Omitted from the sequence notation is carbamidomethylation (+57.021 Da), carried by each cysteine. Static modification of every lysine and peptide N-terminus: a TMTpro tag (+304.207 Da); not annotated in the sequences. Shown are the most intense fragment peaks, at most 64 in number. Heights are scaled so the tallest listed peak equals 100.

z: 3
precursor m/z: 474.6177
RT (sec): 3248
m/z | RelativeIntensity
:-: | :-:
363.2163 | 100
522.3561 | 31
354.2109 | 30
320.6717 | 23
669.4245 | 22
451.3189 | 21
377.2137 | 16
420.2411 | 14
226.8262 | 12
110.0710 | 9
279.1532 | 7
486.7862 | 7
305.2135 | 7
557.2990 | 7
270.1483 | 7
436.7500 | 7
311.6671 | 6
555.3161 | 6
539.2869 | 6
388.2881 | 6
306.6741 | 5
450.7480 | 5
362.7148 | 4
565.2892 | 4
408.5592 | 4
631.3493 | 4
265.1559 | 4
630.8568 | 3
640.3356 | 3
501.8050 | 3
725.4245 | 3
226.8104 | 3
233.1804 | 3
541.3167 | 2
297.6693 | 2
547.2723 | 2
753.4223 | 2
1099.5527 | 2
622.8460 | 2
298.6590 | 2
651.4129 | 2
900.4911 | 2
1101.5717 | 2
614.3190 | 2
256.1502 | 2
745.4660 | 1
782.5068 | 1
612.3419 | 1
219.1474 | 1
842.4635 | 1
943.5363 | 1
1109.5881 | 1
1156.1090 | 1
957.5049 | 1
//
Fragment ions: 522.3561 = y2 | 320.6717 = b3++ | 669.4245 = y3 | 451.3189 = y1 | 377.2137 = b4++ | 420.2411 = b1 | 110.0710 = immonium H | 279.1532 = b2++ | 305.2135 = whole tag | 557.2990 = b2 | 270.1483 = b2-H2O++ | 311.6671 = b3-H2O++ | 539.2869 = b2-H2O | 450.7480 = b5++ | 640.3356 = b3 | 501.8050 = y6++ | 725.4245 = a4 | 753.4223 = b4 | 651.4129 = y3-H2O | 900.4911 = b5 | 782.5068 = y4 | 612.3419 = a3
Peptide call: DHT(-h2o)LFAK
Assignment confidence: 90%
Next best: none close
Modified residues: dehydration on T3
Chemical formula: C54[13C]14H106N12[15N]4O16
Monoisotopic mass: 1420.8324 Da
Cleavages seen: 6 of 6
Precursor neutral mass: 1420.831 Da
Stretches of unproven order: none

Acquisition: Digestion of the proteins employed trypsin. Instrument: Orbitrap Fusion Lumos.